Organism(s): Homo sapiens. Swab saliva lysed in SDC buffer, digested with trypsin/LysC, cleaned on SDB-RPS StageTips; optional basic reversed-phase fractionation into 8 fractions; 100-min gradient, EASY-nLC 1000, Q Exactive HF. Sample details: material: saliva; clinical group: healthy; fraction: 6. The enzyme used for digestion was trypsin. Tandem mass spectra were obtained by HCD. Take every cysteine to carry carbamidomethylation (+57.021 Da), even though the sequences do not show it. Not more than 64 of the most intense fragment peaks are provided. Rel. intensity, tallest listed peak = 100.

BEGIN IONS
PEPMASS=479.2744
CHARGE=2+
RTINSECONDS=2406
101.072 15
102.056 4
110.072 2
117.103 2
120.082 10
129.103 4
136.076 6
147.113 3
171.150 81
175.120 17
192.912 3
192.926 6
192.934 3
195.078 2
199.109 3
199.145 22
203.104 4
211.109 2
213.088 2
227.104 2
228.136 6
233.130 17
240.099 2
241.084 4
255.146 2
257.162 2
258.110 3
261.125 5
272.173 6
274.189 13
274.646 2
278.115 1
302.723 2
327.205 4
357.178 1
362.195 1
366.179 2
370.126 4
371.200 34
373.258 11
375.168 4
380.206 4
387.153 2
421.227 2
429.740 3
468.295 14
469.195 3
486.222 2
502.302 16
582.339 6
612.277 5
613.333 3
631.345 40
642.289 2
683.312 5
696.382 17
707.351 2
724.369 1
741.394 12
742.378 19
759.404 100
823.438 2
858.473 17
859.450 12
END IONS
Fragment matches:
- 101.07: imm Q
- 102.06: imm E
- 171.15: a2
- 175.12: y1
- 199.15: b2
- 228.14: internal VQ
- 257.16: y2-NH3
- 258.11: internal QQ[+0.9840]
- 274.19: y2
- 327.21: b3
- 357.18: internal VQQ[+0.9840]
- 371.20: y6-H2O 2+
- 373.26: y3
- 380.21: y6 2+
- 387.15: internal QQ[+0.9840]E
- 421.23: y7-NH3 2+
- 429.74: y7 2+
- 486.22: internal VQQ[+0.9840]E
- 502.30: y4
- 613.33: y5-H2O
- 631.35: y5
- 741.39: y6-H2O
- 742.38: y6-NH3
- 759.40: y6
- 858.47: y7
Best hit: VVQQ[+0.9840]EVVR
Probability: 0.99
Elemental formula: C41H72N12O14; Calculated mass: 956.5291 Da; Matched intensity: 72%